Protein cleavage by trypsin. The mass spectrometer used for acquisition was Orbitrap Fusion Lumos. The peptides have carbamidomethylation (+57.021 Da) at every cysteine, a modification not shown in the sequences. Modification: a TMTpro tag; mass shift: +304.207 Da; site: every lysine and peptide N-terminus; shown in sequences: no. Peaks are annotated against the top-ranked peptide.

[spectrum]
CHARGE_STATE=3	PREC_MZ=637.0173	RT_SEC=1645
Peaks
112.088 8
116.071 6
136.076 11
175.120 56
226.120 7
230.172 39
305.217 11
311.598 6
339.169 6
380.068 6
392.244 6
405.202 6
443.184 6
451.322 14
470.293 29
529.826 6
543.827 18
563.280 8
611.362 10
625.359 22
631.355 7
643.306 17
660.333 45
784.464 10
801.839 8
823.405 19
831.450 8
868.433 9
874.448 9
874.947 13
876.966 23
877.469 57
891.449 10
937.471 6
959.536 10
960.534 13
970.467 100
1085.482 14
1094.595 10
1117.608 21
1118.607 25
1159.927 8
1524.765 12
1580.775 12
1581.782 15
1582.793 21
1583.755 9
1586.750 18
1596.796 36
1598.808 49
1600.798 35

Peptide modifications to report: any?
No, none to report.

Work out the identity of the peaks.
112.088,R-17 immonium
136.076,Y immonium
175.120,y1
305.217,cleaved tag
392.244,b1
470.293,b3^2
543.827,b4^2
563.280,y5
625.359,b5^2
643.306,y6-17
660.333,y6
970.467,y8

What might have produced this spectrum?
SKDFYPGTTER, probability 99%

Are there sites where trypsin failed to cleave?
The count is 1, after K2.